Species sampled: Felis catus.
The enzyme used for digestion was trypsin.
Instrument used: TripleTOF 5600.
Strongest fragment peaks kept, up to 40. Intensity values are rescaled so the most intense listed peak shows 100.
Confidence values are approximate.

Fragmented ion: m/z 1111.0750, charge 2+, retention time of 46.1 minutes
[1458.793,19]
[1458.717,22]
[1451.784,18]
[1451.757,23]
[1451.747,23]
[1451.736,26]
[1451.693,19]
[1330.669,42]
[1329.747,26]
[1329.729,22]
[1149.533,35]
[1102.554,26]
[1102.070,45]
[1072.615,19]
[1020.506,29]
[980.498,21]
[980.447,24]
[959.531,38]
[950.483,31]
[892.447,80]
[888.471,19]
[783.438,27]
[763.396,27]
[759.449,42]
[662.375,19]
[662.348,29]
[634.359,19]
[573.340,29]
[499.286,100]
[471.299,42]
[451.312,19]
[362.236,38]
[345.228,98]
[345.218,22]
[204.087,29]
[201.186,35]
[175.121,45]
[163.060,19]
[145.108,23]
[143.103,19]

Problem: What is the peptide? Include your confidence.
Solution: {"(+304.21)-GHYTEGAELAESVLDAVR": "99%"}

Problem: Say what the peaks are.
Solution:
175.121 y1
345.228 y3
362.236 b1
471.299 a2
499.286 b2
573.340 y5
634.359 a3
662.348 b3
759.449 y7
763.396 b4
888.471 y8
892.447 b5
959.531 y9
1020.506 b7
1072.615 y10
1102.070 precursor-H2O^2
1102.554 precursor-NH3^2
1149.533 b8
1458.717 y14

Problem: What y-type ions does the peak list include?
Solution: y1, y3, y5, y7, y8, y9, y10 and y14.

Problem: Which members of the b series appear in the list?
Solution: b1, b2, b3, b4, b5, b7 and b8.

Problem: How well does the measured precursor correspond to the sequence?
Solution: Calculation gives m/z 1111.0737, hence an error of +1.1 ppm.